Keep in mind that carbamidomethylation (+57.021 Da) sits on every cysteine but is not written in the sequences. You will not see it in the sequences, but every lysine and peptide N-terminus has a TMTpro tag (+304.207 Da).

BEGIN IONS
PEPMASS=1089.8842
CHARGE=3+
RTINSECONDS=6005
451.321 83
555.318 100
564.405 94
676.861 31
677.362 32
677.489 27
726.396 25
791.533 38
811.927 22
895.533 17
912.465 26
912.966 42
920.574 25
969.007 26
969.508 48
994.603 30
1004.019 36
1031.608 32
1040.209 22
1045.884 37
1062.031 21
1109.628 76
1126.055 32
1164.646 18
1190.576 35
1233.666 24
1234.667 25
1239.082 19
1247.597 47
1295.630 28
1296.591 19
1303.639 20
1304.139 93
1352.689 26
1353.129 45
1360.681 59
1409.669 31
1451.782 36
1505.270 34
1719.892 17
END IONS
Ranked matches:
1) RSYALVDNEVGNSNIS(+79.97)DEENIIK, probability 0.99
PTMs: phosphorylation on S16 | Formula: C124[13C]14H226N33[15N]4O51P | Calculated monoisotopic mass: 3266.6317 Da | Error: -0.3 ppm | Share of listed intensity explained: 60% | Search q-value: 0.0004 | From protein: RNA-binding protein, putative (PF3D7_0605100, C6KSP9) | Protein positions: 7-29 | Order not shown by the fragments: R1-L5, N8-E9, G11-N12, S13-N14, D17-E18
Annotation: 451.321 = y1; 555.318 = b7 2+; 564.405 = y2; 676.861 = b9 2+; 677.362 = b9 2+ 13C; 677.489 = y3; 726.396 = b10 2+; 791.533 = y4; 811.927 = b12 2+; 895.533 = b5; 912.465 = b14 2+; 912.966 = b14 2+ 13C; 920.574 = y5; 969.007 = b15 2+; 969.508 = b15 2+ 13C; 994.603 = b6; 1031.608 = y6-H2O; 1109.628 = b7; 1164.646 = y7; 1233.666 = y8-H3PO4; 1234.667 = y8-H3PO4 13C; 1303.639 = b21-H3PO4 2+; 1451.782 = b10

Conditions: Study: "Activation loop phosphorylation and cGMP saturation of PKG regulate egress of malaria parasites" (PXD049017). organism=Plasmodium falciparum 3D7. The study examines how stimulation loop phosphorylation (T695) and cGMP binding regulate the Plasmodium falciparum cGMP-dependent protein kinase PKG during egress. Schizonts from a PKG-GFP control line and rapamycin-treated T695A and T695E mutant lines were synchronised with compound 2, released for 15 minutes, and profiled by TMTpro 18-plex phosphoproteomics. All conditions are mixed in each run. Sample details: strain: 3D7; material: schizonts; treatment: compound 2 for 2 h then washout for 15 min; extract: phosphopeptides (SMOAC TiO2 and Fe-NTA), high pH reversed-phase fraction; tmt mix: PKG-GFP control, pkg T695A and pkg T695E lines (rapamycin treated), 3 biological x 2 technical replicates; fraction: 4. Digestion enzyme: trypsin. How were the spectra acquired? On Orbitrap Eclipse, using CID.